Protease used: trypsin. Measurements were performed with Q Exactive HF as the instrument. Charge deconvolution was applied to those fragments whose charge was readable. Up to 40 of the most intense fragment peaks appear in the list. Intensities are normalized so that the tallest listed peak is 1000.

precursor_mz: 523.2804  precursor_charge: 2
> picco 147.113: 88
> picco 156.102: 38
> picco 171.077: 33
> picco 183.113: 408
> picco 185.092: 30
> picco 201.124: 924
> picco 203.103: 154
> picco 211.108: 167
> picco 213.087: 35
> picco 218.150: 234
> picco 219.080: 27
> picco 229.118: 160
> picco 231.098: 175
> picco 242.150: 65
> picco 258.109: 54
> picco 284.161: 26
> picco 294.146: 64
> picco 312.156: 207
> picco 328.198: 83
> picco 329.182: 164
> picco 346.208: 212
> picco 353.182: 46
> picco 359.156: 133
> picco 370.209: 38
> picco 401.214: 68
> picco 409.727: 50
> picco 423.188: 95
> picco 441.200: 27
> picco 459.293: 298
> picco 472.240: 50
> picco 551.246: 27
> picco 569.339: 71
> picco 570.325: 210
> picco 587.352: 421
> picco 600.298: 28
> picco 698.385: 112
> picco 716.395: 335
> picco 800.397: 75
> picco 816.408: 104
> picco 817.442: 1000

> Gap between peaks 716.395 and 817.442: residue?
That is a gap of 101.047, so it matches threonine (T) (residue mass 101.048).

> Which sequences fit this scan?
EVTEQLQAK (probable, 90%) / ETVEQLQAK (outside chance, 5%)

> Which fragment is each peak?
y1 (147.113); y2 (218.150); y3 (346.208); y4 (459.293); y5 (587.352); y6 (716.395); y7 (817.442); b2 (229.118); y3-H2O (328.198); y3-NH3 (329.182); y5-NH3 (570.325); y6-H2O (698.385); b2-H2O (211.108); b3-H2O (312.156); b4-H2O (441.200); a2 (201.124); TE-CO internal (203.103); TE-H2O internal (213.087); TE internal (231.098); QL internal (242.150); EQ internal (258.109); TEQ internal (359.156); QLQ internal (370.209); TEQL internal (472.240)

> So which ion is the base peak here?
For m/z 817.442, the assignment is y7: the last 7 residues (TEQLQAK), charge 1+.

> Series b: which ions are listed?
b2.

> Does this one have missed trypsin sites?
Count: 0.

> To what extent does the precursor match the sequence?
With a calculated m/z of 523.2798, the error comes to +1.1 ppm.